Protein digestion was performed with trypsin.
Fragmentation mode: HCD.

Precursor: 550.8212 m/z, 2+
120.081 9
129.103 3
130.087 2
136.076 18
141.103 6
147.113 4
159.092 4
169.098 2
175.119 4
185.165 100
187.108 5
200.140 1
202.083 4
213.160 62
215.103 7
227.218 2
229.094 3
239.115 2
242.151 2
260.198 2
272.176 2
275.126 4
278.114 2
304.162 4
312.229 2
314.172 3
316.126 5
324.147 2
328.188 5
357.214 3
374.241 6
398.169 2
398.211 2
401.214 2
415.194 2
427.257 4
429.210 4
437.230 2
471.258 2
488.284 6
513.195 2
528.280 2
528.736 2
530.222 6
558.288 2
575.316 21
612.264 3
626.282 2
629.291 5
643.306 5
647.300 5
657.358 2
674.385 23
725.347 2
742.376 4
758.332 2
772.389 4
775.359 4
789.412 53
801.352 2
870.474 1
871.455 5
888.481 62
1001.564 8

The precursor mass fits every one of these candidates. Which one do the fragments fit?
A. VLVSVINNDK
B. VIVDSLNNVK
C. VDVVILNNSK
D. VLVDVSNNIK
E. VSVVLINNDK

Best fit: D
How many b and y ions match? 6 for A, 8 for B, 5 for C, 12 for D and 3 for E.

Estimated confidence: near certain, 99%
Assignments:
185.165 → a2
213.160 → b2
888.481 → y8
789.412 → y7
674.385 → y6
575.316 → y5
1001.564 → y9
215.103 → VD internal
488.284 → y4
374.241 → y3
316.126 → SNN internal
187.108 → VS internal
871.455 → y8-NH3
328.188 → LVD internal
147.113 → y1
429.210 → SNNI internal
202.083 → SN internal
427.257 → b4
772.389 → y7-NH3
129.103 → y1-H2O
314.172 → VDV internal
357.214 → y3-NH3
229.094 → NN internal
558.288 → y5-NH3
415.194 → VSNN internal
471.258 → y4-NH3
130.087 → y1-NH3
260.198 → y2
169.098 → VS-H2O internal
312.229 → b3
657.358 → y6-NH3
870.474 → y8-H2O